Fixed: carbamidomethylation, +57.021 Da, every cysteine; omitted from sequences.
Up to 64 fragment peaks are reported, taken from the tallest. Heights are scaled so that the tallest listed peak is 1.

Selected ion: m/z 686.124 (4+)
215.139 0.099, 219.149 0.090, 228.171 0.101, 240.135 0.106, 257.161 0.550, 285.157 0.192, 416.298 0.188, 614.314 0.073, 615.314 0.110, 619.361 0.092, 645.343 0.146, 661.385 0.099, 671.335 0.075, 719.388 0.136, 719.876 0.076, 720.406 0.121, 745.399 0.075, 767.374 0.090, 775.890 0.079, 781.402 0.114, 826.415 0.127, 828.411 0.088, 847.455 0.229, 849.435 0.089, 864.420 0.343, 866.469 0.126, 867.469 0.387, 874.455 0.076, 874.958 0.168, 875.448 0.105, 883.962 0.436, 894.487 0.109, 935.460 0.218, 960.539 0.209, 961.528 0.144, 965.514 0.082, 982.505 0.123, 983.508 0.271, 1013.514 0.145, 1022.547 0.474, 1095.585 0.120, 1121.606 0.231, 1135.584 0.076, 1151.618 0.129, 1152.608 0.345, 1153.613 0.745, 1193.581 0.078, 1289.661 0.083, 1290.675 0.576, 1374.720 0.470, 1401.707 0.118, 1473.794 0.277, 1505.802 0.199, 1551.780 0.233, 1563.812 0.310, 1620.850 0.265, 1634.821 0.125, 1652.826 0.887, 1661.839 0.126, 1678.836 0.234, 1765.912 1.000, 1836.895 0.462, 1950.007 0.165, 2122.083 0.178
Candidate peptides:
* LSAHPQFLAGVFVGNDKIGEGIGSSLK, probability 0.90
Modified residues: none
Chemical formula: C124H197N33O37
Backbone bonds with an ion: 10 of 26
From protein: Mitochondrial 54S ribosomal protein YmL3 (MRPL3, Q5A798)
Location: 329-355
Precursor neutral mass: 2740.467 Da
Residues the ladder does not order: L1-F7, G14-K17, G19-E20, G21-K27
Annotated peaks:
y7 661.39
b7 781.40
y9 847.46
b8 894.49
y10 960.54
b9 965.51
b10 1022.55
b11 1121.61
b26-NH3²⁺ 1289.66
y14 1374.72
y15 1473.79
y16 1620.85

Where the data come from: Taxon: Candida albicans. Conditions of this sample: strain: T0; genotype: wild type; material: cells; medium: YPD; time: exponential phase (OD 1.0-1.5). Proteolytic enzyme: trypsin. The instrument in this experiment was Q Exactive.